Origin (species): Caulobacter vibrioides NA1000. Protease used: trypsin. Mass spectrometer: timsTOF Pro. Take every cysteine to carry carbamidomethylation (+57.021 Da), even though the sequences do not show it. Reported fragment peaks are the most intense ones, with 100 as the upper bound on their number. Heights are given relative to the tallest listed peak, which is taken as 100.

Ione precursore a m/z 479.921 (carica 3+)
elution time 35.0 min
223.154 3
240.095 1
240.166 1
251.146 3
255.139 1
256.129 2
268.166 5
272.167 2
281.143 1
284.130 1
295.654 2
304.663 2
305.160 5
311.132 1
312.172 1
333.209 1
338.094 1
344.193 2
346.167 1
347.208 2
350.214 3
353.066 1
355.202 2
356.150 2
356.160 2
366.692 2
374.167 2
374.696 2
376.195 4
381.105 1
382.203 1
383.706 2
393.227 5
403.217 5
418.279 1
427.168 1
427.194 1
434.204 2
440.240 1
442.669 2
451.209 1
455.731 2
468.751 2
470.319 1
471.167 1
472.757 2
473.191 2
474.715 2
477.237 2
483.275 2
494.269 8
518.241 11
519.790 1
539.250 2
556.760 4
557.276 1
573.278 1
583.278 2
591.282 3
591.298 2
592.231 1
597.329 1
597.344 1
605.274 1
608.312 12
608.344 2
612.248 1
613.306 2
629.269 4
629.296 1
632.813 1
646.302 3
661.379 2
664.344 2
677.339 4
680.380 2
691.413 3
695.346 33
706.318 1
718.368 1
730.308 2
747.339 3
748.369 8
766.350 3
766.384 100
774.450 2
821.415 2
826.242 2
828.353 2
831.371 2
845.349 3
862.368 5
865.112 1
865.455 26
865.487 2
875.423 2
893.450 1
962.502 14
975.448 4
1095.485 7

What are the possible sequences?
LVLHIDTQDMPR
Estimated confidence: high, 99%

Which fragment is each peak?
223.154: b4-18^2, 272.167: y2, 403.217: y3, 518.241: y4, 556.760: y9^2, 613.306: y10^2, 629.269: y5-17, 646.302: y5, 691.413: b6, 730.308: y6-17, 747.339: y6, 774.450: b7-18, 845.349: y7-17, 862.368: y7, 975.448: y8, 1095.485: y9-17

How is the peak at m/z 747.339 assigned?
m/z 747.339 is labelled y6, which refers to the last 6 residues (TQDMPR), charge 1+.

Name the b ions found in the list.
b6.